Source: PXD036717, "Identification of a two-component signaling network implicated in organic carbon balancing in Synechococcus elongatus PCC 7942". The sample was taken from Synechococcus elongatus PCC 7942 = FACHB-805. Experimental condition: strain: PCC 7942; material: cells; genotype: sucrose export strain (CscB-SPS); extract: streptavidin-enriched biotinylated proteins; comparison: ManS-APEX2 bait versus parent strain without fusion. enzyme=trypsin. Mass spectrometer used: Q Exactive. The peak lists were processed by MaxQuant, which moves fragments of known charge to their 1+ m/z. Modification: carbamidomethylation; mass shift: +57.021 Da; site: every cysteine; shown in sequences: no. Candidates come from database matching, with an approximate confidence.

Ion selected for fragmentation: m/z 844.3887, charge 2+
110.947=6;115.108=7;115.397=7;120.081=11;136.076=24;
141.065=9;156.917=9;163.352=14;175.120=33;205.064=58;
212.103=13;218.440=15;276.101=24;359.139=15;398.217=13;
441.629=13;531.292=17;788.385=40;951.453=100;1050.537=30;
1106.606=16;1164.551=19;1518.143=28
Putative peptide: M(+15.99)GATFNVYGAEGGIER - 0.99
Modifications: oxidation on M1
Calculated mass: 1686.7672 Da
Intensity explained: 75%
Cleavages seen: 8 of 15
Peaks accounted for:
ion	m/z
y1	175.12
y5	531.29
y8	788.39
y9	951.45
y10	1050.54
y11	1164.55
b2	205.06
b3	276.10
b2-CH4SO	141.07
b3-CH4SO	212.10
b4-H2O	359.14
imm. F	120.08
imm. Y	136.08